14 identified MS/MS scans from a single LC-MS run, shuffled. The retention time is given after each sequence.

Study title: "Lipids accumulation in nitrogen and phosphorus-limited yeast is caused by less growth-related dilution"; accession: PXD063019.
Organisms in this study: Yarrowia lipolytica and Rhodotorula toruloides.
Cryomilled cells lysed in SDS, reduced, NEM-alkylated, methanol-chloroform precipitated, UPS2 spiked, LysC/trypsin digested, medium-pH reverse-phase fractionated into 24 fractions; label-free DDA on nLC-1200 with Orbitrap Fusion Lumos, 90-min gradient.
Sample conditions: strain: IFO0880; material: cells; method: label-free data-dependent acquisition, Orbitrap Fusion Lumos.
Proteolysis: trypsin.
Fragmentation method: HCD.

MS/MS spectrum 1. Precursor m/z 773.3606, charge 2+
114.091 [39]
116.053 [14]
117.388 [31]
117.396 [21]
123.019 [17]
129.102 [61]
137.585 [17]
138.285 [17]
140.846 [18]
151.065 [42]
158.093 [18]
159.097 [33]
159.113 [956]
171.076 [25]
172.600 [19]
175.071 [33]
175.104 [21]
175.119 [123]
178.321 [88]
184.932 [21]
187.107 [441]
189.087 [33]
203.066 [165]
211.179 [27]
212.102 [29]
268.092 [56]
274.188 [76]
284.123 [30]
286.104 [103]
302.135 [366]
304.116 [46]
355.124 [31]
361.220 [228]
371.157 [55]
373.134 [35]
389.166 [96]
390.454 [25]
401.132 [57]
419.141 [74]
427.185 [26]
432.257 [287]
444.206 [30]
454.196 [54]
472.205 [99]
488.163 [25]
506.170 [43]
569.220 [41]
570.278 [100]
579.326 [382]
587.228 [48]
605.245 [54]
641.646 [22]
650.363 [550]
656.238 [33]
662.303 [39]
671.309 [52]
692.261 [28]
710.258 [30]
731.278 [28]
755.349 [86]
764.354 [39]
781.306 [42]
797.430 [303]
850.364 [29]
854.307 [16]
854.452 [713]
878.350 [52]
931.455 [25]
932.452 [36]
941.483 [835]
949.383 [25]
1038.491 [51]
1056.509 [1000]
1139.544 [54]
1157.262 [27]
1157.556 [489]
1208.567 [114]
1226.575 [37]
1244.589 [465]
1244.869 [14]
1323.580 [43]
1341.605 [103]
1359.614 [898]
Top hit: SVDSTDSGFAFASVR
Probability correct: 99%
Other possibilities: nothing close
Ion assignments:
158.09	y_1-NH3
159.11	a_2
171.08	int. ST-H2O
175.07	int. DS-CO
175.12	y_1
187.11	b_2
189.09	int. ST
203.07	int. DS
274.19	y_2
284.12	b_3-H2O
286.10	int. DST-H2O
302.14	b_3
304.12	int. DST
361.22	y_3
371.16	b_4-H2O
389.17	b_4
419.14	int. DSTD
432.26	y_4
472.21	b_5-H2O
570.28	y_11-H2O(2+)
579.33	y_5
587.23	b_6-H2O
605.25	b_6
650.36	y_6
671.31	y_13-H2O(2+)
731.28	b_8-H2O
764.35	p-H2O(2+)
797.43	y_7
854.45	y_8
878.35	b_9-H2O
941.48	y_9
949.38	b_10-H2O
1038.49	y_10-H2O
1056.51	y_10
1139.54	y_11-H2O
1157.56	y_11
1226.58	y_12-H2O
1244.59	y_12
1341.61	y_13-H2O
1359.61	y_13
Eluted at 59.0 min

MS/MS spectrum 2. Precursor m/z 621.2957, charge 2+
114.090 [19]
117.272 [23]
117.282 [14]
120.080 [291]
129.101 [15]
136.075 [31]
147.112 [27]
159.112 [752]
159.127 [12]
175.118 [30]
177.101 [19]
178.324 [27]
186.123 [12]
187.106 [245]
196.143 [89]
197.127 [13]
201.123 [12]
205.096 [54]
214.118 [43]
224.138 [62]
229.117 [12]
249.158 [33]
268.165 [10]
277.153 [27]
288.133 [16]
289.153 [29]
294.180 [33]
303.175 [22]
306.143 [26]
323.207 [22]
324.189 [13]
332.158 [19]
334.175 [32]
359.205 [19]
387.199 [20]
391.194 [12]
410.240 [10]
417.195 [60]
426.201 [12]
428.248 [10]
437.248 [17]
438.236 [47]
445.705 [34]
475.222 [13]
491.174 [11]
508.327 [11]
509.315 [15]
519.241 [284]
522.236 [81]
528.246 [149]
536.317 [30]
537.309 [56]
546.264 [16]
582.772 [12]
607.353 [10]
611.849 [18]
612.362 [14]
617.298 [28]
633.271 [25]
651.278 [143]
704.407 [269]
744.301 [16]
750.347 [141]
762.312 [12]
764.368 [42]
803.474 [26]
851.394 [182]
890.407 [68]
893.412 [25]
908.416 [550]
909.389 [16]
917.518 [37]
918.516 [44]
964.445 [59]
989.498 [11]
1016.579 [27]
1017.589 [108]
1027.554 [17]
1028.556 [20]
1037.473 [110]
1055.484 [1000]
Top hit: SVFGTVEC[+125.0477]FK
Probability correct: 99%
Other possibilities: nothing close
Ion assignments:
120.08	imm(F)
129.10	y_1-H2O
147.11	y_1
159.11	a_2
177.10	int. FG-CO
187.11	b_2
201.12	int. TV
205.10	int. FG
229.12	int. VE
277.15	y_2-NH3
288.13	int. FGT-H2O
294.18	y_2
306.14	int. FGT
334.18	b_3
391.19	b_4
417.20	y_6-H2O(2+)
426.20	y_6(2+)
445.71	y_7-H2O(2+)
519.24	y_8-H2O(2+)
522.24	y_3
528.25	y_8(2+)
633.27	y_4-H2O
651.28	y_4
750.35	y_5
851.39	y_6
890.41	y_7-H2O
908.42	y_7
1037.47	y_8-H2O
1055.48	y_8
Eluted at 70.6 min

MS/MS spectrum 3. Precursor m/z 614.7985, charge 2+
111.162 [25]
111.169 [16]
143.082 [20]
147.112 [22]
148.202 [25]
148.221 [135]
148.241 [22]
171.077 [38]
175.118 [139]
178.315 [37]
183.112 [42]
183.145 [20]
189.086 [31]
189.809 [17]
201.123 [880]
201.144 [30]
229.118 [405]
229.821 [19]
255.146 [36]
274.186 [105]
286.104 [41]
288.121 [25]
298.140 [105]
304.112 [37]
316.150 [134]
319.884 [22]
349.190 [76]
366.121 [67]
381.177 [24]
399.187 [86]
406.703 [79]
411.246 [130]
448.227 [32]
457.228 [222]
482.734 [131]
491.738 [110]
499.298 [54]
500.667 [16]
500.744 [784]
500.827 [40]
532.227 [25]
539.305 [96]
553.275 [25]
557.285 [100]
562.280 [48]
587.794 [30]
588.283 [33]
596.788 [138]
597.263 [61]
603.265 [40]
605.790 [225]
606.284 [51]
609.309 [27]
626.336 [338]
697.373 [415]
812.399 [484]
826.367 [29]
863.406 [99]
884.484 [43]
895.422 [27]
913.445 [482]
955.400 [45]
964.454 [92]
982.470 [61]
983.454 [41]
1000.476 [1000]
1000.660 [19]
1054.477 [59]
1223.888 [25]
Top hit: DLSTDASQHVR
Probability correct: 99%
Other possibilities: nothing close
Ion assignments:
171.08	int. ST-H2O
175.12	y_1
189.09	int. ST
201.12	a_2
229.12	b_2
274.19	y_2
286.10	int. STD-H2O
288.12	int. TDA
298.14	b_3-H2O
304.11	int. STD
316.15	b_3
349.19	y_6(2+)
399.19	b_4-H2O
406.70	y_7(2+)
411.25	y_3
457.23	y_8(2+)
491.74	y_9-H2O(2+)
500.74	y_9(2+)
532.23	b_5
539.31	y_4
557.29	y_10(2+)
603.27	b_6
605.79	p-H2O(2+)
606.28	p-NH3(2+)
609.31	y_5-NH3
626.34	y_5
697.37	y_6
812.40	y_7
913.45	y_8
982.47	y_9-H2O
983.45	y_9-NH3
1000.48	y_9
1054.48	b_10
Eluted at 25.4 min

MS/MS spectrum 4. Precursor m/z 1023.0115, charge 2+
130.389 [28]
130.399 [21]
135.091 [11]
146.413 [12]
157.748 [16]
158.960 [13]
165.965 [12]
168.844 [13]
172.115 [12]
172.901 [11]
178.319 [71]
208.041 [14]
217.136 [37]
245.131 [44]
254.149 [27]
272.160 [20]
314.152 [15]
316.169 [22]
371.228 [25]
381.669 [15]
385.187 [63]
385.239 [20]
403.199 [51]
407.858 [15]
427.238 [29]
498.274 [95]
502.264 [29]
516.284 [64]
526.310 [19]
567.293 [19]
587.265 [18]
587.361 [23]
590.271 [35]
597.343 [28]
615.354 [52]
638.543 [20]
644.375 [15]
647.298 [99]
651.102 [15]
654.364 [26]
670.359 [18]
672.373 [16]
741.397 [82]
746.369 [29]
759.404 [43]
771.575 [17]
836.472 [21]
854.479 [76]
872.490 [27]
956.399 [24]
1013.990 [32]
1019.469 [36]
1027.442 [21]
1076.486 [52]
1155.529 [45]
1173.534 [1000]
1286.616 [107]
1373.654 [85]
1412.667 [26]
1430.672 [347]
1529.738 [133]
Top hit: MIASLVGSLPGGSEVGGGEEAK
Probability correct: 99%
Other possibilities: nothing close
Ion assignments:
217.14	a_2
245.13	b_2
254.15	int. IAS-H2O
272.16	int. IAS
316.17	b_3
371.23	int. ASLV
385.19	b_4-H2O
403.20	b_4
498.27	b_5-H2O
516.28	b_5
587.27	y_13(2+)
587.36	a_6
590.27	y_6
597.34	b_6-H2O
615.35	b_6
644.38	a_7
647.30	y_7
654.36	b_7-H2O
672.37	b_7
741.40	b_8-H2O
746.37	y_8
759.40	b_8
854.48	b_9-H2O
872.49	b_9
1019.47	y_11
1076.49	y_12
1155.53	y_13-H2O
1173.53	y_13
1286.62	y_14
1373.65	y_15
1412.67	y_16-H2O
1430.67	y_16
1529.74	y_17
Eluted at 70.6 min

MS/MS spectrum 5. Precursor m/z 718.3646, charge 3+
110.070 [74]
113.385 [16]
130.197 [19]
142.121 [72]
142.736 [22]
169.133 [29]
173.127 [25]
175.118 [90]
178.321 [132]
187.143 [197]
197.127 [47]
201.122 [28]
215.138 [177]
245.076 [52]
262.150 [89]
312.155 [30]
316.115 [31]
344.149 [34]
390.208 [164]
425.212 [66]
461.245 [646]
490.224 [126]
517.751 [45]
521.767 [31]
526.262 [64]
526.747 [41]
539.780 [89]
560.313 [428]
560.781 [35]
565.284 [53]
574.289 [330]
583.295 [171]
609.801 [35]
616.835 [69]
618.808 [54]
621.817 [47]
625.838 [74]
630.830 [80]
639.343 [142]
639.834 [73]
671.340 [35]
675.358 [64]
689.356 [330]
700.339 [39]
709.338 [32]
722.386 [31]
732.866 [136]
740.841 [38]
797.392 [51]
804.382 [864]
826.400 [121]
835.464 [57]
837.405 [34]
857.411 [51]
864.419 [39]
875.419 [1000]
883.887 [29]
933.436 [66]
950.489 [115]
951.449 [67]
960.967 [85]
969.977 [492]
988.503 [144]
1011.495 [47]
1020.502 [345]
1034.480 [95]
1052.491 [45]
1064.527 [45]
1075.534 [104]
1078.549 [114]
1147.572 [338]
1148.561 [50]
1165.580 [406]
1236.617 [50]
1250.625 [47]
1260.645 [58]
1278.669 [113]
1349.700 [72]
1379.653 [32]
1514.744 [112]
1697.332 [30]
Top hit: ITSSLHPVDQSLADEVAQSR
Probability correct: 99%
Other possibilities: nothing close
Ion assignments:
110.07	imm(H)
173.13	int. SL-CO
175.12	y_1
187.14	a_2
197.13	b_2-H2O
201.12	int. SL
215.14	b_2
245.08	int. DE
262.15	y_2
312.16	int. PVD
316.12	int. ADE
390.21	y_3
425.21	int. SSLH
461.25	y_4
539.78	b_10(2+)
560.31	y_5
574.29	b_11-H2O(2+)
583.30	b_11(2+)
630.83	b_12-H2O(2+)
639.34	b_6
639.83	b_12(2+)
671.34	y_6-H2O
675.36	b_13(2+)
689.36	y_6
700.34	y_13-H2O(2+)
732.87	b_14(2+)
797.39	b_15(2+)
804.38	y_7
826.40	y_15(2+)
835.46	b_8
857.41	y_8-H2O
875.42	y_8
950.49	b_9
960.97	y_18-H2O(2+)
969.98	y_18(2+)
988.50	y_9
1011.50	y_19-H2O(2+)
1020.50	y_19(2+)
1075.53	y_10
1078.55	b_10
1147.57	b_11-H2O
1148.56	b_11-NH3
1165.58	b_11
1260.65	b_12-H2O
1278.67	b_12
1349.70	b_13
1514.74	y_14
Eluted at 54.0 min

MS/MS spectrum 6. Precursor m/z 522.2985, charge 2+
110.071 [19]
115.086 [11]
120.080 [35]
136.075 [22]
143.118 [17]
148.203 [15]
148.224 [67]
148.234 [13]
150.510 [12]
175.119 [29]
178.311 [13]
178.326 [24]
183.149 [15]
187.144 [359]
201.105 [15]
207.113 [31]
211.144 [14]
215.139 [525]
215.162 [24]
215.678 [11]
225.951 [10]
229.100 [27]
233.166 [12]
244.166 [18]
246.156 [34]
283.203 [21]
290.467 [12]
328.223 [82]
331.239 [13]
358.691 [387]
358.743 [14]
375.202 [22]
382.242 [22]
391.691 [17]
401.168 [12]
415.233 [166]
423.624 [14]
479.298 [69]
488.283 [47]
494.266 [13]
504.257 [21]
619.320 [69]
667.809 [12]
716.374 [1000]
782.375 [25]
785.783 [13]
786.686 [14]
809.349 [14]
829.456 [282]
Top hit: TLLPMLEAR
Probability correct: 99%
Other possibilities: nothing close
Ion assignments:
175.12	y_1
183.15	int. LP-CO
187.14	a_2
201.11	int. PM-CO
211.14	int. LP
215.14	b_2
229.10	int. PM
246.16	y_2
328.22	b_3
358.69	y_6(2+)
375.20	y_3
415.23	y_7(2+)
488.28	y_4
619.32	y_5
716.37	y_6
829.46	y_7
Eluted at 70.9 min

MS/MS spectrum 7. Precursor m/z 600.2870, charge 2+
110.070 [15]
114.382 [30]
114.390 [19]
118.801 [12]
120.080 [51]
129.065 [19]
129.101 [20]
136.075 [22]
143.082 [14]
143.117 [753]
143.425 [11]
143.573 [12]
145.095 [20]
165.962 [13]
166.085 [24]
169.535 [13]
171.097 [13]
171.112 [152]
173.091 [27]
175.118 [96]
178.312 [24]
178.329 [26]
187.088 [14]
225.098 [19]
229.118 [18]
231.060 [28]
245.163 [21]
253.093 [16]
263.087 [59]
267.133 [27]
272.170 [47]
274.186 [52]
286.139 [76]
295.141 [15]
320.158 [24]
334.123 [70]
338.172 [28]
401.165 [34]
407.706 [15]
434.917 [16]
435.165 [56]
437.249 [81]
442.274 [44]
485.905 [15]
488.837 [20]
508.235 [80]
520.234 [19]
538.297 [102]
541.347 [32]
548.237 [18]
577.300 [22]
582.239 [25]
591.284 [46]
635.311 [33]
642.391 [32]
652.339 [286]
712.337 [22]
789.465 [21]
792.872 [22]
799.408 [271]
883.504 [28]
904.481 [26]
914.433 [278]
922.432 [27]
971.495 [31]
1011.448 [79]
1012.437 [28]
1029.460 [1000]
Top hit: GIDDFNTYVR
Probability correct: 99%
Other possibilities: nothing close
Ion assignments:
120.08	imm(F)
136.08	imm(Y)
143.12	a_2
171.11	b_2
175.12	y_1
229.12	int. ID
231.06	int. DD
274.19	y_2
286.14	b_3
401.17	b_4
437.25	y_3
538.30	y_4
548.24	b_5
591.28	p-H2O(2+)
635.31	y_5-NH3
652.34	y_5
799.41	y_6
914.43	y_7
1011.45	y_8-H2O
1012.44	y_8-NH3
1029.46	y_8
Eluted at 54.8 min

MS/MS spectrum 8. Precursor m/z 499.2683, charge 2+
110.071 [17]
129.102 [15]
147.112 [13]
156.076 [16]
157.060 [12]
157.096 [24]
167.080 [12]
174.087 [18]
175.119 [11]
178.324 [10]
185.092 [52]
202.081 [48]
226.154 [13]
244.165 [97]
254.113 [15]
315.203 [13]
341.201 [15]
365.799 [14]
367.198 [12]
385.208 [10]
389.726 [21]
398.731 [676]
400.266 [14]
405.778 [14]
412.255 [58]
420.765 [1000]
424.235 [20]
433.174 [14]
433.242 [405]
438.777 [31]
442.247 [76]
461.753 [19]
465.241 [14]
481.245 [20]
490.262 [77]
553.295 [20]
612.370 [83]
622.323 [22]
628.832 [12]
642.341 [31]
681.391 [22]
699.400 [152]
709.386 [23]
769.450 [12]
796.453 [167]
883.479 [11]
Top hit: GGSPSLSPAPK
Probability correct: 99%
Other possibilities: nothing close
Ion assignments:
129.10	y_1-H2O
147.11	y_1
157.10	int. SP-CO
167.08	int. SP-H2O
174.09	a_3
185.09	int. SP
202.08	b_3
226.15	y_2-H2O
244.17	y_2
315.20	y_3
341.20	y_7-H2O(2+)
385.21	int. SPSL
389.73	y_8-H2O(2+)
398.73	y_8(2+)
412.26	y_4
433.24	y_9-H2O(2+)
442.25	y_9(2+)
461.75	y_10-H2O(2+)
481.25	b_6-H2O
490.26	p-H2O(2+)
553.30	int. PSLSPA
612.37	y_6
681.39	y_7-H2O
699.40	y_7
796.45	y_8
883.48	y_9
Eluted at 26.3 min

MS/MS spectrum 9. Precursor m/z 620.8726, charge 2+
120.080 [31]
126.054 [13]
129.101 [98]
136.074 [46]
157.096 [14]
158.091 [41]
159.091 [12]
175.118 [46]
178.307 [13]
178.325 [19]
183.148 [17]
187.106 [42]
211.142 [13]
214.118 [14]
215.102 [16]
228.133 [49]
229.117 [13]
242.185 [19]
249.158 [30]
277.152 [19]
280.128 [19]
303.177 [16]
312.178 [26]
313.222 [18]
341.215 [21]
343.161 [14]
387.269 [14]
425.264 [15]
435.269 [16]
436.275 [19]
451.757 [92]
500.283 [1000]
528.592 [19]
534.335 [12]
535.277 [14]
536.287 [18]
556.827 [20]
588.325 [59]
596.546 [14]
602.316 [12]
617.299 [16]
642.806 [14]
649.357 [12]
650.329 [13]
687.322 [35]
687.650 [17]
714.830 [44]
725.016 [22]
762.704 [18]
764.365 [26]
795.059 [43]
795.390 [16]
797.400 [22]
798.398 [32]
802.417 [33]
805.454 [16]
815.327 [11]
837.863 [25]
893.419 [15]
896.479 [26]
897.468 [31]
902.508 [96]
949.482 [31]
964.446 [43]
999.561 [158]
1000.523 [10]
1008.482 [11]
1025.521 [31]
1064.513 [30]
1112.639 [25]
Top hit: KLPPGVFDIVR
Probability correct: 99%
Other possibilities: nothing close
Ion assignments:
120.08	imm(F)
129.10	int. GV-CO
157.10	int. GV
158.09	y_1-NH3
175.12	y_1
183.15	int. LP-CO
211.14	int. LP
229.12	int. DI
242.19	b_2
387.27	y_3
451.76	y_8(2+)
500.28	y_9(2+)
556.83	y_10(2+)
649.36	y_5
805.45	y_7
902.51	y_8
999.56	y_9
1112.64	y_10
Eluted at 63.8 min

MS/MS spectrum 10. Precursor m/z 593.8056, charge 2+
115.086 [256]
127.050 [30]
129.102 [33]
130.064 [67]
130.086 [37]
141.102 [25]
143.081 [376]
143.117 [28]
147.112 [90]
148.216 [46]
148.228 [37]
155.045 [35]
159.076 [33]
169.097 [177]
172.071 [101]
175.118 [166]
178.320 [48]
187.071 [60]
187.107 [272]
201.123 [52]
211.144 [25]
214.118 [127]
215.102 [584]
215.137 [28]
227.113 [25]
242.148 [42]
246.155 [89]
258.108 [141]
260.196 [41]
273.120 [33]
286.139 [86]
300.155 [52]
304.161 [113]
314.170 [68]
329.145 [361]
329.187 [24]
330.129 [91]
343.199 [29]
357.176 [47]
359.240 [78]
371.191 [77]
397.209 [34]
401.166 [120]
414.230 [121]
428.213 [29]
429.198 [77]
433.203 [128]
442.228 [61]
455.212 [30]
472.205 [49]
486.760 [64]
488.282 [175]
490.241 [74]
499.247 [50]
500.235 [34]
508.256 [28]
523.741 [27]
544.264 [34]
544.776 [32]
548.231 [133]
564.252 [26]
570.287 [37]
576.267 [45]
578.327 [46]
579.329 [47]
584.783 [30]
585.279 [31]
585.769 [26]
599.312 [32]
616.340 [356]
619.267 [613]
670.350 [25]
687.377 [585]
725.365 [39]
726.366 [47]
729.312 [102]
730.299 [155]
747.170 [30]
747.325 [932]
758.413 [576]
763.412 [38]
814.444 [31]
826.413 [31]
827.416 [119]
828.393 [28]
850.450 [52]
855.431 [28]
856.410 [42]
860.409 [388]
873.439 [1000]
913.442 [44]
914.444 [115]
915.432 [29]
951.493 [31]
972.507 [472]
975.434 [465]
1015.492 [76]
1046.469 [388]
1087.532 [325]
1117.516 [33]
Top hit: VDVDAAQEIAR
Probability correct: 99%
Other possibilities: nothing close
Ion assignments:
115.09	int. AA-CO
143.08	int. AA
159.08	int. DA-CO
175.12	y_1
187.07	int. DA
187.11	a_2
215.10	b_2
246.16	y_2
258.11	int. QE
286.14	int. VDA
314.17	b_3
329.15	int. AQE
330.13	int. DVD
357.18	int. VDAA
359.24	y_3
371.19	int. QEI
401.17	int. DVDA
429.20	b_4
442.23	int. AQEI
486.76	y_9(2+)
488.28	y_4
500.24	b_5
599.31	y_5-NH3
616.34	y_5
670.35	y_6-NH3
687.38	y_6
758.41	y_7
855.43	y_8-H2O
856.41	y_8-NH3
873.44	y_8
972.51	y_9
1087.53	y_10
Likely interfering peptide: GNTSTM[+15.9949]GNFIK (2+, m/z 593.28): y_1 147.11, b_2 172.07, y_2 260.20, b_3 273.12, y_5 578.33, y_6 725.37, y_7 826.41, y_8 913.44
Eluted at 43.4 min

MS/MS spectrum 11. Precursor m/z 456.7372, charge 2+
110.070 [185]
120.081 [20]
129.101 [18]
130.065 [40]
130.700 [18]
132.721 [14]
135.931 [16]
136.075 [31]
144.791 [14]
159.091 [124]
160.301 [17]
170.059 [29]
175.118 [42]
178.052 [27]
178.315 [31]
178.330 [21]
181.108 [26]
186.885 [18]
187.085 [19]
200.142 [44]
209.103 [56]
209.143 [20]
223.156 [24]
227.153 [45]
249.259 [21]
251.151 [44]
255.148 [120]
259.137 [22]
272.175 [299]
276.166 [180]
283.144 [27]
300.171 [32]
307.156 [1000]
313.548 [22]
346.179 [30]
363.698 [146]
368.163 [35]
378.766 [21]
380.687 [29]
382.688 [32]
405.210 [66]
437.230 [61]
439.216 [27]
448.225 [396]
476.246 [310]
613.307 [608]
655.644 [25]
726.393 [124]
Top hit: WLHAETR
Probability correct: 99%
Other possibilities: nothing close
Ion assignments:
110.07	imm(H)
159.09	imm(W)
175.12	y_1
181.11	int. HA-CO
209.10	int. HA
223.16	int. LH-CO
251.15	int. LH
259.14	y_2-NH3
272.18	a_2
276.17	y_2
300.17	b_2
307.16	y_5(2+)
363.70	y_6(2+)
405.21	y_3
437.23	b_3
448.23	p-NH3(2+)
476.25	y_4
613.31	y_5
726.39	y_6
Eluted at 22.3 min

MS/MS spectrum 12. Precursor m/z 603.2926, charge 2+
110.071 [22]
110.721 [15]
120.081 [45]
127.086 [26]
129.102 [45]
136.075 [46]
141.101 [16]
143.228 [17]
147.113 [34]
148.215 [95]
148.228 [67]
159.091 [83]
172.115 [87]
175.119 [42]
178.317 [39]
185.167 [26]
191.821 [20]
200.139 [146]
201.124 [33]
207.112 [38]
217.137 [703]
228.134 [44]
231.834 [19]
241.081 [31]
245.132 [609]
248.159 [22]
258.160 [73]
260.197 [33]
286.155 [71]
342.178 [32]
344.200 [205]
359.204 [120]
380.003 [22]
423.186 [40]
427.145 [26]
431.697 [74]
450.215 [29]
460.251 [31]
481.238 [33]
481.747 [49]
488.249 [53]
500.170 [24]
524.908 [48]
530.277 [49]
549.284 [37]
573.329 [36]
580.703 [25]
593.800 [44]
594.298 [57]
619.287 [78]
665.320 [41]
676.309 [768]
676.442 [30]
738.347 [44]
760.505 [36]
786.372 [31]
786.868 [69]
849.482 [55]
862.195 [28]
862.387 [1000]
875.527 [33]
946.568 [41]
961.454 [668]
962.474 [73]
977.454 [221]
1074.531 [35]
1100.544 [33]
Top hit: MIVWGMEPSR
Probability correct: 99%
Other possibilities: nothing close
Ion assignments:
159.09	imm(W)
175.12	y_1
217.14	a_2
245.13	b_2
258.16	int. VW-CO
286.16	int. VW
342.18	y_3-NH3
344.20	b_3
359.20	y_3
423.19	y_7-NH3(2+)
431.70	y_7(2+)
488.25	y_4
530.28	b_4
619.29	y_5
676.31	y_6
862.39	y_7
961.45	y_8
1074.53	y_9
Eluted at 63.1 min

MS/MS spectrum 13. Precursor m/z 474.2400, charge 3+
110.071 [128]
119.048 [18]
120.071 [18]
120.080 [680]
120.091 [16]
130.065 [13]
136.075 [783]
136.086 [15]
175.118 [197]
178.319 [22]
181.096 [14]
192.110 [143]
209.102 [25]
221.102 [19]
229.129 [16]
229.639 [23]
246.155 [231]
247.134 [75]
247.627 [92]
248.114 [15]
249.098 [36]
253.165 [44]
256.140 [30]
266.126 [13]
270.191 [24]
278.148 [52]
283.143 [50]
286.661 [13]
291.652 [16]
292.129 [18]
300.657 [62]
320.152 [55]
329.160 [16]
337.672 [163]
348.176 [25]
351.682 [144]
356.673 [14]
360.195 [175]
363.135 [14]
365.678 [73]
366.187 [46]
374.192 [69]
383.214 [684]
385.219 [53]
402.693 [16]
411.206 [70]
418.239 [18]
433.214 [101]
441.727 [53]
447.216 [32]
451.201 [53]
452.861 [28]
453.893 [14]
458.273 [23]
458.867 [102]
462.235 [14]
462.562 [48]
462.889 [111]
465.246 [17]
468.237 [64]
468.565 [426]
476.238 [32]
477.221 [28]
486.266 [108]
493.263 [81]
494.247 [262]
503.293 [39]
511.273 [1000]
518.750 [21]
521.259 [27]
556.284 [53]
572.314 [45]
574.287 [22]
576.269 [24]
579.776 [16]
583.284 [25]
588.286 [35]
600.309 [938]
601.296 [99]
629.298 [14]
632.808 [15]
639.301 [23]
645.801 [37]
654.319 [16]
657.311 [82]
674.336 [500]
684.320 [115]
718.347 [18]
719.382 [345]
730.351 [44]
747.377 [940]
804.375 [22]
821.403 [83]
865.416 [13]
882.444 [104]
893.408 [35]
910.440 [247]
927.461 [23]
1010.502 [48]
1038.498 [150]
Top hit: LRDTNFYQHAR
Probability correct: 99%
Other possibilities: nothing close
Ion assignments:
110.07	imm(H)
120.08	imm(F)
136.08	imm(Y)
175.12	y_1
192.11	y_3(2+)
209.10	int. HA
229.13	y_2-NH3
246.16	y_2
247.63	y_4-NH3(2+)
253.17	b_2-NH3
256.14	y_4(2+)
266.13	int. QH
270.19	b_2
291.65	b_5-H2O(2+)
292.13	int. YQ
300.66	b_5(2+)
329.16	y_5-NH3(2+)
337.67	y_5(2+)
365.68	b_6-NH3(2+)
366.19	y_3-NH3
374.19	b_6(2+)
383.21	y_3
385.22	b_3
402.69	y_6-NH3(2+)
411.21	y_6(2+)
458.27	a_4
468.24	p-H2O(3+)
468.57	p-NH3(3+)
486.27	b_4
493.26	y_4-H2O
494.25	y_4-NH3
511.27	y_4
518.75	y_8(2+)
572.31	a_5
576.27	y_9(2+)
583.28	b_5-NH3
588.29	b_9(2+)
600.31	b_5
645.80	y_10-NH3(2+)
654.32	y_10(2+)
657.31	y_5-NH3
674.34	y_5
719.38	a_6
730.35	b_6-NH3
747.38	b_6
804.38	y_6-NH3
821.40	y_6
882.44	a_7
893.41	b_7-NH3
910.44	b_7
1010.50	a_8
1038.50	b_8
Eluted at 23.8 min

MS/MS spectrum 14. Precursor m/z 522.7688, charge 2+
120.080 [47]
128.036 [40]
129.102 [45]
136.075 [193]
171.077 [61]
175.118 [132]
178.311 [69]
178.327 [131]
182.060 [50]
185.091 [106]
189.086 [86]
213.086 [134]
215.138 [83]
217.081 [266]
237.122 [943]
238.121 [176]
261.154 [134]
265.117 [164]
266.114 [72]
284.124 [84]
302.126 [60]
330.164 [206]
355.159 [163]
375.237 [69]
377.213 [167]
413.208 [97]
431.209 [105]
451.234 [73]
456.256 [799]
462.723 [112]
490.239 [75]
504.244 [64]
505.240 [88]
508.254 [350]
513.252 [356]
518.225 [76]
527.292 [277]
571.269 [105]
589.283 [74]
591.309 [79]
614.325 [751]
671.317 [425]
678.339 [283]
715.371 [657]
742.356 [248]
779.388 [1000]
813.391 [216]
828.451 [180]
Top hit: TDLTSAPPSR
Probability correct: 99%
Other possibilities: nothing close
Ion assignments:
175.12	y_1
189.09	a_2
217.08	b_2
330.16	b_3
413.21	b_4-H2O
431.21	b_4
456.26	y_4
527.29	y_5
571.27	b_6-H2O
589.28	b_6
614.33	y_6
715.37	y_7
828.45	y_8
Likely interfering peptide: TYTSTDSLR (2+, m/z 522.25): b_2 265.12, y_3 375.24, y_5 591.31, y_6 678.34, y_7 779.39
Eluted at 25.3 min